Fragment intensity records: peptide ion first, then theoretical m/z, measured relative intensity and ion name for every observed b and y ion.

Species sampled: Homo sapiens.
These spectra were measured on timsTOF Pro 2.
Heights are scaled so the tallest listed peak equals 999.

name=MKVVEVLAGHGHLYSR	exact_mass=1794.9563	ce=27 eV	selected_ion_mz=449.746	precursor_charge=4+
# ProductMz  I(rel)  ion
260.143  77  b2
359.211  449  b3
366.693  503  y6^2
425.214  472  y3
435.222  999  y7^2
458.280  604  b4
463.733  837  y8^2
499.252  914  y9^2
538.298  372  y4
555.794  542  y10^2
587.322  418  b5
605.328  519  y11^2
675.357  186  y5
686.382  318  b13^2
686.391  356  b6
732.379  689  y6
869.438  232  y7
926.459  356  y8
997.496  108  y9
1110.580  186  y10

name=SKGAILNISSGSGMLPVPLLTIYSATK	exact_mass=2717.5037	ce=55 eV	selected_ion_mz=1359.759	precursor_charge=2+
# ProductMz  I(rel)  ion
406.230  999  y4
457.277  358  b5
569.293  432  y5
684.404  358  b7
797.488  149  b8
896.509  447  y8
1106.646  403  y10
1303.667  149  b14
1415.851  641  y13
1416.751  537  b15
1612.873  373  b17

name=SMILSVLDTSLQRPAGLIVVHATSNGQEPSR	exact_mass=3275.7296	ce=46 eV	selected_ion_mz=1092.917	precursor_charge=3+
# ProductMz  I(rel)  ion
592.276  315  y11^2
631.348  301  b6
874.401  739  y8
916.984  999  y18^2
975.449  137  y9
1046.486  397  y10
1159.122  315  y22^2
1282.613  616  y12
1323.702  602  y25^2
1373.236  301  y26^2

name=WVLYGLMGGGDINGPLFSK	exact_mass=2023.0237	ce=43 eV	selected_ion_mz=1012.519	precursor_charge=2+
# ProductMz  I(rel)  ion
286.155  168  b2
381.213  197  y3
399.239  999  b3
562.302  168  b4
591.350  60  y5
619.324  281  b5
648.372  180  y6
732.408  144  b6
762.414  203  y7
863.448  257  b7
875.499  126  y8
977.491  66  b9
1047.547  138  y10
1104.568  155  y11
1161.590  317  y12
1262.624  227  b12
1292.630  281  y13
1376.667  335  b13
1405.714  60  y14
1462.736  185  y15
1625.799  72  y16
1643.825  323  b16

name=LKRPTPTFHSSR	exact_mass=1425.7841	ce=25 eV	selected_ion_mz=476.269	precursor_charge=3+
# ProductMz  I(rel)  ion
243.625  405  y4^2
262.151  471  y2
349.183  641  y3
397.748  688  b7^2
398.287  556  b3
416.209  368  y7^2
486.242  999  y4
495.340  396  b4
515.259  594  y9^2
539.811  94  b9^2
596.388  226  b5
626.844  273  b11^2
633.310  584  y5
657.357  575  y11^2
734.358  773  y6
794.488  386  b7
831.411  584  y7
941.557  462  b8

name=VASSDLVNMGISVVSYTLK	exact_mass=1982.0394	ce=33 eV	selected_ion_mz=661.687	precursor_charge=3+
# ProductMz  I(rel)  ion
260.197  197  y2
345.177  356  b4
361.245  223  y3
460.204  404  b5
524.308  404  y4
573.288  276  b6
599.331  117  y11^2
611.340  914  y5
672.356  165  b7
705.887  58  y13^2
710.408  999  y6
786.399  255  b8
809.477  516  y7
863.458  159  y16^2
896.509  627  y8
917.440  292  b9
974.461  117  b10
1009.593  117  y9
1066.614  282  y10
1087.545  112  b11
1197.655  244  y11
1273.646  138  b13
1311.698  58  y12
1410.766  53  y13

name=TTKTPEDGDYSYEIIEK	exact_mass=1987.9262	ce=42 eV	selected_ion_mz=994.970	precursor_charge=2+
# ProductMz  I(rel)  ion
331.198  259  b3
389.239  398  y3
432.245  999  b4
502.324  194  y4
529.298  888  b5
631.366  759  y5
658.341  296  b6
773.368  416  b7
830.389  527  b8
1044.525  92  y8
1195.511  92  b11
1216.573  204  y10
1331.600  204  y11
1358.575  481  b12
1557.696  92  y13
1658.743  231  y14

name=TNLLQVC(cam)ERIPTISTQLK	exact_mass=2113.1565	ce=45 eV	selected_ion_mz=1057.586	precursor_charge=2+
# ProductMz  I(rel)  ion
216.098  718  b2
442.266  619  b4
570.325  591  b5
576.335  999  y5
689.419  281  y6
887.520  310  y8
1227.651  633  b10
1324.704  155  b11

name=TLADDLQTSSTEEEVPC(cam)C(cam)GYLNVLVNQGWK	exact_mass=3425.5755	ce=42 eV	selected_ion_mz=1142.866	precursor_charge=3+
# ProductMz  I(rel)  ion
390.214  280  y3
632.315  439  y5
731.383  93  y6
844.468  215  y7
858.420  420  b8
904.435  514  y15^2
953.969  999  y16^2
1032.484  458  b10
1057.579  196  y9
1133.532  243  b11
1198.057  299  y20^2
1333.726  196  y11
1619.728  364  b15

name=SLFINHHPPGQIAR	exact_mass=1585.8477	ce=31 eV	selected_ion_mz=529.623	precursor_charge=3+
# ProductMz  I(rel)  ion
201.123  205  b2
348.192  379  b3
369.716  180  y7^2
506.775  149  y9^2
544.320  174  y5
563.797  323  y10^2
620.339  465  y11^2
641.373  968  y6
712.378  143  b6
738.426  999  y7
849.437  180  b7
875.485  186  y8
1126.586  143  y10

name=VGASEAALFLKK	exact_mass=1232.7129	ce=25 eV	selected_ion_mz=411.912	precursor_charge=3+
# ProductMz  I(rel)  ion
275.208  511  y2
388.292  767  y3
535.360  883  y4
648.444  813  y5
719.481  511  y6
790.519  534  y7
919.561  651  y8
1006.593  999  y9